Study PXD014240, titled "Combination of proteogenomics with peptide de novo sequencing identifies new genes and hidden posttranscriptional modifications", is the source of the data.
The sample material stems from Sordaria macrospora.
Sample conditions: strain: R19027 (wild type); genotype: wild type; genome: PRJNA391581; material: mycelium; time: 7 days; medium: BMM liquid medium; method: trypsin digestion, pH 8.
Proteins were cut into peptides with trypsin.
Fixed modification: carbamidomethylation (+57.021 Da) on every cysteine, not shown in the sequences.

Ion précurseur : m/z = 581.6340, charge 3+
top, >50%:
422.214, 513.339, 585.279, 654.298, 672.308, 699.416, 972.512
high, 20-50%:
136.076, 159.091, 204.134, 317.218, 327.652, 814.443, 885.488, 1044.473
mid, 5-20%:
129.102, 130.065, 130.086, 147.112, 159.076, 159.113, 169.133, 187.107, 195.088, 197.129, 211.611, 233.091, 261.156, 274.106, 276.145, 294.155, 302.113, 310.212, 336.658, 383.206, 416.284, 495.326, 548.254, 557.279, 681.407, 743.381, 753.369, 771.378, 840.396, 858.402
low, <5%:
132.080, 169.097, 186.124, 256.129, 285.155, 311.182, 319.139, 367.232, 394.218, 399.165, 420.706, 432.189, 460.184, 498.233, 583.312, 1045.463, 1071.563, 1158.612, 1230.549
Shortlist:
- HGVQYSVSADWPVLGK | almost certain
Modifications: none
Monoisotopic mass: 1741.8788 Da
Error: +0.8 ppm
Matched intensity: 91%
Cleavages seen: 14 of 15
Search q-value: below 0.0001
Order not shown by the fragments: H1-G2
Fragment matches:
129.102: y1-H2O
130.086: y1-NH3
136.076: immonium Y
147.112: y1
159.076: internal-SA
159.091: immonium W
159.113: y3++
169.133: internal-PV-CO
186.124: y2-H2O
187.107: y2-NH3
195.088: b2
197.129: internal-PV
204.134: y2
211.611: b4++
276.145: b3-H2O
285.155: internal-GVQ
294.155: b3
302.113: internal-DW
310.212: internal-PVL
317.218: y3
327.652: b6-H2O++
336.658: b6++
367.232: internal-PVLG
383.206: internal-WPV
394.218: a4
399.165: internal-DWP
416.284: y4
420.706: b8-H2O++
422.214: b4
460.184: internal-SADW
498.233: internal-DWPV
513.339: y5
557.279: a5
585.279: b5
654.298: b6-H2O
672.308: b6
699.416: y6
743.381: a7
753.369: b7-H2O
771.378: b7
814.443: y7
840.396: b8-H2O
858.402: b8
885.488: y8
972.512: y9
1044.473: b10
1158.612: y11
1230.549: b11